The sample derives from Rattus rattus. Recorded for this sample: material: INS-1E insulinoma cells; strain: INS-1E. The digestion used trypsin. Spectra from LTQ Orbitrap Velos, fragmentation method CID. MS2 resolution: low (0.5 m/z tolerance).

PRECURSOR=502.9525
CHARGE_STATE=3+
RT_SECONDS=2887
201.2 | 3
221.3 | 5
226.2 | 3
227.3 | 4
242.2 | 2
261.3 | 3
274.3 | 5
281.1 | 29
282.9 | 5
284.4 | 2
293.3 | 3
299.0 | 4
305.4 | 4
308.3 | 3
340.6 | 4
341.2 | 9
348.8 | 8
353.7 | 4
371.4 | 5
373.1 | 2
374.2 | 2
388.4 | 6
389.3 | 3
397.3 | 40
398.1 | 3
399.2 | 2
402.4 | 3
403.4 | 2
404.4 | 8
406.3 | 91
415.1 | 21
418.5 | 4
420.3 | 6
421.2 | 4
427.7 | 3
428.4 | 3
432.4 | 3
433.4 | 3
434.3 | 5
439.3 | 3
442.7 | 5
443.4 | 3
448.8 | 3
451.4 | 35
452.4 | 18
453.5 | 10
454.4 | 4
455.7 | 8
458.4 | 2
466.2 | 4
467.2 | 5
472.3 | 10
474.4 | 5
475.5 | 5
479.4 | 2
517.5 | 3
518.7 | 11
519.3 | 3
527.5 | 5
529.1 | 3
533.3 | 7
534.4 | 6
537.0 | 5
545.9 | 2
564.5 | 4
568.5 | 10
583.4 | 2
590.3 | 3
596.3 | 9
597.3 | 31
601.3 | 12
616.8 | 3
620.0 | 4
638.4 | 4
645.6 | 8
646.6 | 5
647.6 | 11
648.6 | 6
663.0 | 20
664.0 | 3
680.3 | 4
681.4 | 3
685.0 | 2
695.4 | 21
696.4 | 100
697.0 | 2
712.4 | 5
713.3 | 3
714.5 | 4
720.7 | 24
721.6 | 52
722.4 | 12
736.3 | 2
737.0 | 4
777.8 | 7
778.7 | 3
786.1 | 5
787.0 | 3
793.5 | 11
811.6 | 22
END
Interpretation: (itraq8)-YEVPLETPRV 99%
Mass error: -2.6 ppm | Backbone bonds with an ion: 7 of 9
Ion assignments: 274.3 [y2], 472.3 [y4], 601.3 [y5], 811.6 [y7], 406.3 [y7²⁺], 597.3 [b2], 696.4 [b3], 793.5 [b4], 518.7 [b6²⁺], 695.4 [b9²⁺], 397.3 [b4²⁺ or y7-H2O²⁺]